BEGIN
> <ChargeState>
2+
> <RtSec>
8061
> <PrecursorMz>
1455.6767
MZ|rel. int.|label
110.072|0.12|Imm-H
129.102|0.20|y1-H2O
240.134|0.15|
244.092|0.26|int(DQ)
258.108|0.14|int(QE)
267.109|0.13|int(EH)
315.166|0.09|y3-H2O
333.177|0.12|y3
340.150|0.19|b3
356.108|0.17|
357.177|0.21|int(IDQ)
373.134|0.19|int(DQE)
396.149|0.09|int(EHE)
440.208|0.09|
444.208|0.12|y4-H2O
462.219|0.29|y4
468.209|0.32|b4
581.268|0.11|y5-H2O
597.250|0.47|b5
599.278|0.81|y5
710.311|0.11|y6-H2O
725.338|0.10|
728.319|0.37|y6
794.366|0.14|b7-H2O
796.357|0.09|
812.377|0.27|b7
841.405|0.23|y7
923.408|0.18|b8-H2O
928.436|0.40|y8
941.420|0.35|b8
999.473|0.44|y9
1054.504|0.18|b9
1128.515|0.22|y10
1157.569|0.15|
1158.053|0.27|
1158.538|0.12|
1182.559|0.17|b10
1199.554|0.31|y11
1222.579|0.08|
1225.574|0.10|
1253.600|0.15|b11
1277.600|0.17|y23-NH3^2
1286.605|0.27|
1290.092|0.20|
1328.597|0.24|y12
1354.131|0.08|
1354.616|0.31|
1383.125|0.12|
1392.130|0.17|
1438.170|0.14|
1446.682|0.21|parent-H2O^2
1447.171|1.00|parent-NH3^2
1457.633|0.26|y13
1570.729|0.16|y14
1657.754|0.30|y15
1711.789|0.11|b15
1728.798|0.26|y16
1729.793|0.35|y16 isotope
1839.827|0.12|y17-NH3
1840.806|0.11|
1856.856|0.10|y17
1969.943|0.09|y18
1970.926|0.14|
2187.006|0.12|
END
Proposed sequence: [-17.0265]-QIDQEKSELQASLEEAEASLEHEEGK [near certain]
PTMs: cyclisation to pyroglutamate on the N-terminus; Calculated mass: 2909.3414 Da; Precursor error: -0.9 ppm; Explained intensity: 78%; Bonds covered: 20 of 25; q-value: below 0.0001; Protein's organism: Mus musculus; Residues the ladder does not order: Q1-D3, K6-S7, E24-K26

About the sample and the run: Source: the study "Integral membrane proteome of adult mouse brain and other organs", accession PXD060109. Organism(s): Mus musculus. Recorded for this sample: genotype: wild type; material: skeletal muscle; extract: integral membrane fraction (carbonate-extracted); time: adult. The protease used was trypsin.